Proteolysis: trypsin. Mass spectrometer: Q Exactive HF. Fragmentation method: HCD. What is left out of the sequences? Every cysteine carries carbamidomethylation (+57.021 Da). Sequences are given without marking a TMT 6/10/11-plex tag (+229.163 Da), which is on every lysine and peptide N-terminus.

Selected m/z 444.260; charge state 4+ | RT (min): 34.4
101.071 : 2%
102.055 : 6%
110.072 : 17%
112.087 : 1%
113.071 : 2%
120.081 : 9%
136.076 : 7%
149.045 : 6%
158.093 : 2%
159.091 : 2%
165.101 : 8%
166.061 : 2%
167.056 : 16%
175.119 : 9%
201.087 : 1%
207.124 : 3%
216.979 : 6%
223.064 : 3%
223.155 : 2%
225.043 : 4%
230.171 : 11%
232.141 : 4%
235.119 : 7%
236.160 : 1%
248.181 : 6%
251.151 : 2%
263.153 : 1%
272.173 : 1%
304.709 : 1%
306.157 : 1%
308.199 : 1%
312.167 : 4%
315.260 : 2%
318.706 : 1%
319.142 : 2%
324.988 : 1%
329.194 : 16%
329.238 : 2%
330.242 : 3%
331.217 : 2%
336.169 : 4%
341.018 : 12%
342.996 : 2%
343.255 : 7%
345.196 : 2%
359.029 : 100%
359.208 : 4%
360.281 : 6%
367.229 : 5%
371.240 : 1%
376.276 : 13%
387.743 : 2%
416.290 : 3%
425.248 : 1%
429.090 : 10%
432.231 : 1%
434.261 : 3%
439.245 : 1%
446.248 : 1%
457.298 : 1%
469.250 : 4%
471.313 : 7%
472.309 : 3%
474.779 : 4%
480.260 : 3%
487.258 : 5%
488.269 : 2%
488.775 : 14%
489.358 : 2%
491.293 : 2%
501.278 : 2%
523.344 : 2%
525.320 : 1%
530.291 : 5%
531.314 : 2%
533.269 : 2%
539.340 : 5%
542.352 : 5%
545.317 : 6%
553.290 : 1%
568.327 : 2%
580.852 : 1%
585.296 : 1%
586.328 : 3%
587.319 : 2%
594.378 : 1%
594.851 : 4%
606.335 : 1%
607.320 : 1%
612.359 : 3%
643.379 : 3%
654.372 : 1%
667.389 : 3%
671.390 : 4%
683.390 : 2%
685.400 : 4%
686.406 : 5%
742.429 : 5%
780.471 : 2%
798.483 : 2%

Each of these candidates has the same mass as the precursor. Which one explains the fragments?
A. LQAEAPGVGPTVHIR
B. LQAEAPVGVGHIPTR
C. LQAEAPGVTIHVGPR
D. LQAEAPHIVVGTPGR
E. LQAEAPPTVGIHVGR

LQAEAPHIVVGTPGR, listed as D.

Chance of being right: 99%
Assigned peaks: 110.072 (imm H); 329.194 (y3); 488.775 (b7++); 230.171 (tag ion); 175.119 (y1); 165.101 (y3++); 471.313 (b2); 343.255 (b1); 545.317 (b8++); 102.055 (imm E); 742.429 (b5); 542.352 (b3); 487.258 (y5); 232.141 (y2); 685.400 (y7); 671.390 (b4); 469.250 (y5-H2O); 594.851 (b9++); 312.167 (y3-NH3); 667.389 (y7-H2O); 480.260 (b7-NH3++); 586.328 (y6); 798.483 (y8); 780.471 (y8-H2O); 158.093 (y1-NH3); 101.071 (imm Q); 315.260 (a1); 654.372 (b4-NH3); 525.320 (b3-NH3); 112.087 (imm R-NH3); 306.157 (int APH)